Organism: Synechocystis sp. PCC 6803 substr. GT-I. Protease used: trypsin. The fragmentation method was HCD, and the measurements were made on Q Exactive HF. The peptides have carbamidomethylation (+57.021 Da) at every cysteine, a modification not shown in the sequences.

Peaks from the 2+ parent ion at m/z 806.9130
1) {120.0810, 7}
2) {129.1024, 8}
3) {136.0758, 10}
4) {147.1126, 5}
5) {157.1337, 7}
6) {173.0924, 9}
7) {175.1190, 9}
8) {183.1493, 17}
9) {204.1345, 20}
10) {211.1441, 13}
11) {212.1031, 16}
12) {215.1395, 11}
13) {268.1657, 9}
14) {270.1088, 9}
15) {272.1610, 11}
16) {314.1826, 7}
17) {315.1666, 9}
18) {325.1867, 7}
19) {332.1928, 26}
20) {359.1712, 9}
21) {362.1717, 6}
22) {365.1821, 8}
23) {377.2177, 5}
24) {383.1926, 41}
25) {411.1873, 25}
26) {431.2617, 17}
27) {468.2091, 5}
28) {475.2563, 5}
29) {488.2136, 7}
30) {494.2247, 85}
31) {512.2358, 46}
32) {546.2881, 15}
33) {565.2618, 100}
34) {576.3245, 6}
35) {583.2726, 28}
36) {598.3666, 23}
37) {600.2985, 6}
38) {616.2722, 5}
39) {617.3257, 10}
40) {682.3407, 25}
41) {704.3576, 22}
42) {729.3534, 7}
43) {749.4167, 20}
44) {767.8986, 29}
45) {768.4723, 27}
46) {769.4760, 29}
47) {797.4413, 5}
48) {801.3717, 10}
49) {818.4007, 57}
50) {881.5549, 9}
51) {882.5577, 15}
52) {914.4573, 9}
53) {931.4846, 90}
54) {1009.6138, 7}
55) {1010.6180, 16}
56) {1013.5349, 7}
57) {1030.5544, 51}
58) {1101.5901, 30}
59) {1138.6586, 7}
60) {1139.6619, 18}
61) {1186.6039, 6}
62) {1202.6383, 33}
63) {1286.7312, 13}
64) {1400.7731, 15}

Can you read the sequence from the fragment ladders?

The neutral mass calculated from the precursor m/z 806.9130 and charge 2+ is 1611.811 Da.

y series, read from the C-terminus, beginning at water plus a proton (19.018):
y1 147.1126: +128.0948 = K
y2 204.1345: +57.0219 = G
y3 332.1928: +128.0583 = Q
y4 431.2617: +99.0689 = V
y5 546.2881: +115.0264 = D
y6 617.3257: +71.0376 = A
y7 704.3576: +87.0319 = S
y8 818.4007: +114.0431 = N
y9 931.4846: +113.0839 = L/I
y10 1030.5544: +99.0698 = V
y11 1101.5901: +71.0357 = A
y12 1202.6383: +101.0482 = T
MH+ exceeds the last y ion by 410.18, corresponding to an unread stretch

b-ion ladder, read starting at the N-terminus, from a single proton (1.007):
b 411.1873: +410.1800 = an unread stretch
b 512.2358: +101.0485 = T
b 583.2726: +71.0368 = A
b 682.3407: +99.0681 = V

Partial sequence: {410.1800}TAVLNSADVQGK. Mass does not tell L from I, so L stands for either.

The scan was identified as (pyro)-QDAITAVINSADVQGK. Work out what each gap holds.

(pyro)-QDAI weighs 410.180, for the gap of 410.1800.
Whole peptide: calculated 1611.810 Da, measured 1611.811.

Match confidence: firm, 99%
Peak identities:
m/z 129.1024: y1-18
m/z 147.1126: y1
m/z 173.0924: internal-TA
m/z 204.1345: y2
m/z 215.1395: internal-IT
m/z 270.1088: a3
m/z 272.1610: internal-TAV
m/z 314.1826: y3-18
m/z 315.1666: y3-17
m/z 332.1928: y3
m/z 383.1926: a4
m/z 411.1873: b4
m/z 431.2617: y4
m/z 494.2247: b5-18
m/z 512.2358: b5
m/z 546.2881: y5
m/z 565.2618: b6-18
m/z 583.2726: b6
m/z 600.2985: y6-17
m/z 617.3257: y6
m/z 682.3407: b7
m/z 704.3576: y7
m/z 801.3717: y8-17
m/z 818.4007: y8
m/z 914.4573: y9-17
m/z 931.4846: y9
m/z 1013.5349: y10-17
m/z 1030.5544: y10
m/z 1101.5901: y11
m/z 1202.6383: y12
Probable second peptide in the scan: IPNFEQLGLPNIVR (2+, m/z 805.46): y1 175.1190, b2 211.1441, b3 325.1867, y5 598.3666, b6 729.3534, y7 768.4723, y8 881.5549, y9 1009.6138, y10 1138.6586